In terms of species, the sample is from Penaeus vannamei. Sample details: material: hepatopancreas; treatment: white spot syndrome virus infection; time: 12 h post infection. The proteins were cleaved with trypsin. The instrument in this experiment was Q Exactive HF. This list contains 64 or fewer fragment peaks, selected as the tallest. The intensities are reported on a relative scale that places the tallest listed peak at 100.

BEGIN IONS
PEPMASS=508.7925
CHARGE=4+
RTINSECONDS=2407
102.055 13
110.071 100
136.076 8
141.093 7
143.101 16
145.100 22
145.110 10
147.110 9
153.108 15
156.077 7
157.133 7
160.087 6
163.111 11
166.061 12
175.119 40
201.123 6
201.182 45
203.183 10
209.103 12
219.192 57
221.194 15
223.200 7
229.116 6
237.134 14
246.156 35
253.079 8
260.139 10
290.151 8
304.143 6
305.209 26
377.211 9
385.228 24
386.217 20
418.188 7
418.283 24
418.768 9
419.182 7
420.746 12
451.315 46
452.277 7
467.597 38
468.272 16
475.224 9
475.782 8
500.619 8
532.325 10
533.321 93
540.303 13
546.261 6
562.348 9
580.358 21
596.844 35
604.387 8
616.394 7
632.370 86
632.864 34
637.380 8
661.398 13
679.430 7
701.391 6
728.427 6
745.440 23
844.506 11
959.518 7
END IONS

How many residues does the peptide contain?
12 residues long.

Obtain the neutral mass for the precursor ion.
2031.141 Da, from (m/z − 1.00728) × 4.

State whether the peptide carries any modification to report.
Yes (an iTRAQ 8-plex tag on the N-terminus and an iTRAQ 8-plex tag on K10).

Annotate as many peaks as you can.
imm. E = 102.06; imm. H = 110.07; y1 = 175.12; b4²⁺ = 385.23; b5²⁺ = 420.75; y9³⁺ = 467.60; y5²⁺ = 475.78; y10³⁺ = 500.62; b2 = 533.32; y6²⁺ = 540.30; y7²⁺ = 596.84

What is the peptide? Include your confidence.
[+304.2054]-LDVHAIEDLK[+304.2054]DR - 0.99

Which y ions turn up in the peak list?
y1, y5, y6, y7, y9 and y10.

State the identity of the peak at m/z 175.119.
It is y1 at m/z 175.119: the last residue (R), charge 1+.

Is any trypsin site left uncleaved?
1 found, after K10.